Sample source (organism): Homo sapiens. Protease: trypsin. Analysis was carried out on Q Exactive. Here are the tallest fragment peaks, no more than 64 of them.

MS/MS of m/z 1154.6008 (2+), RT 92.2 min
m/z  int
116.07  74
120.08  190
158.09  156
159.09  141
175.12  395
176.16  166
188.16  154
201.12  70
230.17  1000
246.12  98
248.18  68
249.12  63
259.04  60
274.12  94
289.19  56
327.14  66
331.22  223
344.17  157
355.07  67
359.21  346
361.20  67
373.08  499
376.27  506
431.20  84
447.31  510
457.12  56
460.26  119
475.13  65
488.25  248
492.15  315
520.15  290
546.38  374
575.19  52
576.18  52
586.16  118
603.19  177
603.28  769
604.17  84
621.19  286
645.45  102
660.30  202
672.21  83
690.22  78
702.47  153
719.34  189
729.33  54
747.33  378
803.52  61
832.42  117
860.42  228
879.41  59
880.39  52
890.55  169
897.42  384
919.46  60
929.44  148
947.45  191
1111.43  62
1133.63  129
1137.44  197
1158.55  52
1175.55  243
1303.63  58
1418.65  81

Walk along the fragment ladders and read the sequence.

The precursor ion at m/z 1154.6008 carries charge 2+, so its neutral mass is 2307.187 Da.

Start at 19.018 (water plus a proton) and follow the y series from the C-terminus:
y1 376.27: +357.25 = K(+229.16)
y2 447.31: +71.04 = A
y3 546.38: +99.07 = V
y4 645.45: +99.07 = V
y5 702.47: +57.02 = G
y6 803.52: +101.05 = T
y7 890.55: +87.03 = S
y(n) 1133.63: +243.08 = a gap (could be D + Q, or E + N, in either order)
Last y ion to whole peptide (MH+): 1174.56 = unidentified residues

The b series goes from the N-terminus, and its starting value is a proton (1.007):
b1 359.21: +358.20 = E with the terminal +229.16
b2 488.25: +129.04 = E
b3 603.28: +115.03 = D
b4 660.30: +57.02 = G
b5 747.33: +87.03 = S
b6 860.42: +113.09 = L/I
b7 947.45: +87.03 = S
b9 1175.55: +228.10 = a gap (could be D + L/I, or E + V, or M + P, or N + N, in either order)
b(n) 1303.63: +128.08 = unidentified residues
b(n) 1418.65: +115.02 = D

These singly charged ions give only part of the sequence: (tmt)-EEDGSLS[228.10][128.08]DSTGVVAK(tmt). L stands for leucine or isoleucine, which have the same mass.

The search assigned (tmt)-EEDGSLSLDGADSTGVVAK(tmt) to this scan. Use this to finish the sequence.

228.10: LD, 228.111 by calculation
128.08: GA, 128.059 by calculation
The whole peptide comes to 2307.185 Da, against 2307.187 measured.

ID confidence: confident, 99%
Ions assigned: [(230.17, "intact tag"), (603.28, "b3"), (447.31, "y2"), (376.27, "y1"), (747.33, "b5"), (546.38, "y3"), (359.21, "b1"), (488.25, "b2"), (1175.55, "b9"), (860.42, "b6"), (331.22, "a1"), (660.30, "b4"), (947.45, "b7"), (719.34, "a5"), (890.55, "y7"), (702.47, "y5"), (929.44, "b7-H2O"), (1133.63, "y10"), (460.26, "a2"), (832.42, "a6"), (645.45, "y4"), (1418.65, "b12"), (201.12, "SL internal"), (803.52, "y6"), (919.46, "a7"), (1303.63, "b11"), (729.33, "b5-H2O")]